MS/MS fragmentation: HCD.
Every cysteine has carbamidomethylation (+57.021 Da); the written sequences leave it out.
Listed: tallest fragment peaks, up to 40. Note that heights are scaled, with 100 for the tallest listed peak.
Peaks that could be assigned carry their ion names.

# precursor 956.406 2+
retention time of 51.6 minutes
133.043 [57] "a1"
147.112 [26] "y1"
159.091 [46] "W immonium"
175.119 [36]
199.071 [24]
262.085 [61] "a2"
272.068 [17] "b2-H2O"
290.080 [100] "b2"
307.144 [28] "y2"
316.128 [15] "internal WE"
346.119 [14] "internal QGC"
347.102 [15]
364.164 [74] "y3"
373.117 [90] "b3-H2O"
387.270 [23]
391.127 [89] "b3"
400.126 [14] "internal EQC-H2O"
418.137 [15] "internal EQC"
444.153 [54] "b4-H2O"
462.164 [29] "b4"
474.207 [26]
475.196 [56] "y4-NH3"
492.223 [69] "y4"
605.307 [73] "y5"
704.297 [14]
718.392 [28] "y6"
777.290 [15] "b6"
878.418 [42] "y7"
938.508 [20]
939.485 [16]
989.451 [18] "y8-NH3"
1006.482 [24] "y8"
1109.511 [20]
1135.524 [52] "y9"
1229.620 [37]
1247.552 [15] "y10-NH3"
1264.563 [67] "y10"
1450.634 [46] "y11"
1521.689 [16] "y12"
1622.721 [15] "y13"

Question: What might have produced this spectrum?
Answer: CETAWEEQCIIQGCK (almost certain)

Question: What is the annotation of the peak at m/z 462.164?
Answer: The signal at m/z 462.164 is annotated b4: the first 4 residues (CETA), charge 1+.

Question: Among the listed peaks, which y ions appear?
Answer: y1, y2, y3, y4, y5, y6, y7, y8, y9, y10, y11, y12 and y13.

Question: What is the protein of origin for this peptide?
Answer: Isoamyl acetate-hydrolyzing esterase 1 homolog (IAH1, Q2TAA2), residues 137 to 151.